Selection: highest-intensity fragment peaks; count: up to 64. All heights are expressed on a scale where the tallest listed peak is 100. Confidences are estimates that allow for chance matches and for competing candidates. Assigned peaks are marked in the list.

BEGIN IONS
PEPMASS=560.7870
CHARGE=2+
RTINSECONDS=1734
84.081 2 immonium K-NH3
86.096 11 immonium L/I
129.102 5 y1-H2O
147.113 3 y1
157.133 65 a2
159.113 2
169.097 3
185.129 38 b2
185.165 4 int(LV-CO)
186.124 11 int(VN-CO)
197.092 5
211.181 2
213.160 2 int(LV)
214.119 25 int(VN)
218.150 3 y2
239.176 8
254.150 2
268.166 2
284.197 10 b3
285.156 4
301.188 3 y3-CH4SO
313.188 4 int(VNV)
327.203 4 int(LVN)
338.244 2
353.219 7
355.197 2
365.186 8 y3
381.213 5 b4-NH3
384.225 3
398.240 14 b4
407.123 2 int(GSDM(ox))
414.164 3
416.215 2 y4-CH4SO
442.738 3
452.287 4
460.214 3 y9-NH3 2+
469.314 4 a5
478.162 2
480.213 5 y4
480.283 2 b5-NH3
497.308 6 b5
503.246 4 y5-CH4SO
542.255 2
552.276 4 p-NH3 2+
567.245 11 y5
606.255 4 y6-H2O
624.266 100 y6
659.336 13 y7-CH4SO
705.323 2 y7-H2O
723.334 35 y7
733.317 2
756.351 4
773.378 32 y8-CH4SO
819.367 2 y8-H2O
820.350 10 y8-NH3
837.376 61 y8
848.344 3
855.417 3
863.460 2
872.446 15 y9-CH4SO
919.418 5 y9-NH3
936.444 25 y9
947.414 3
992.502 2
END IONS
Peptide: ALVNVGSDM(ox)AK
Chance of being right: 99%
PTMs: oxidation on M9 | Chemical formula: C46H81N13O17S | Matched intensity: 88% | Observed mass: 1119.559 Da | Stretches of unproven order: A1-L2

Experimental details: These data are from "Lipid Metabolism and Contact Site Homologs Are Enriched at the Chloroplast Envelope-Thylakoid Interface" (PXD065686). The specimen is from Lathyrus oleraceus. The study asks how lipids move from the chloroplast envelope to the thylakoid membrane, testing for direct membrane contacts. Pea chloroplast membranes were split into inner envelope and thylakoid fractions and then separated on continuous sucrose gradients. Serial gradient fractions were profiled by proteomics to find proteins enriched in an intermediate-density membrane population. Sample conditions: material: chloroplast membrane fraction; extract: sucrose gradient membrane fraction, in-gel tryptic digest. Protein cleavage by trypsin. Run on Orbitrap Eclipse.